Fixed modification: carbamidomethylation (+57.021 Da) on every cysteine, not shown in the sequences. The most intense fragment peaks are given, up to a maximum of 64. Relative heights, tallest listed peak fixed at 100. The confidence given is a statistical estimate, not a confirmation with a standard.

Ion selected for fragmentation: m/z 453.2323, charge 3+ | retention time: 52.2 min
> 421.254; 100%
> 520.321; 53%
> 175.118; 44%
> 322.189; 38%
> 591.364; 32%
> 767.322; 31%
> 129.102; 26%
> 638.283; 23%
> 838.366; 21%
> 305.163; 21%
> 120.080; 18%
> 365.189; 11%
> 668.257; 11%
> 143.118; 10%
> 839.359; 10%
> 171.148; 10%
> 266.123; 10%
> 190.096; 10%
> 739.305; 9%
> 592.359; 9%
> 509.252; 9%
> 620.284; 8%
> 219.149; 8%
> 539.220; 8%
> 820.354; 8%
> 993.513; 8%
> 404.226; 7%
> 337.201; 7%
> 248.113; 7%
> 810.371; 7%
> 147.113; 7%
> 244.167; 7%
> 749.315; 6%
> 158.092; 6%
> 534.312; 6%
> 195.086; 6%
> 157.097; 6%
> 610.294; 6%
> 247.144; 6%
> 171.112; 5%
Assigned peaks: y1 (175.118) | y2 (322.189) | y3 (421.254) | y4 (520.321) | y5 (591.364) | y9 (993.513) | b2 (157.097) | b4 (365.189) | b6 (509.252) | b7 (638.283) | b8 (767.322) | b9 (838.366) | y1-NH3 (158.092) | y2-NH3 (305.163) | y3-NH3 (404.226) | b7-H2O (620.284) | b8-H2O (749.315) | b9-H2O (820.354) | a2 (129.102) | a7 (610.294) | a9 (810.371) | int AV-CO (143.118) | int AV (171.112) | int HG (195.086) | int VF-CO (219.149) | int VF (247.144) | int GAH (266.123) | imm. F (120.080)
What it could be: {"VGAHGSEEAVVFR": "almost certain"}
Modified residues: none
Molecular formula: C59H92N18O19
Theoretical neutral mass: 1356.6786 Da
Precursor mass error: -2.6 ppm
Bond coverage: 9 of 12
Organism: Rattus norvegicus
Measured neutral mass: 1356.675 Da
Order not shown by the fragments: V1-G2, A3-H4, G5-S6

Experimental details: Species sampled: Rattus norvegicus. The protease used was trypsin. Instrument = Q Exactive.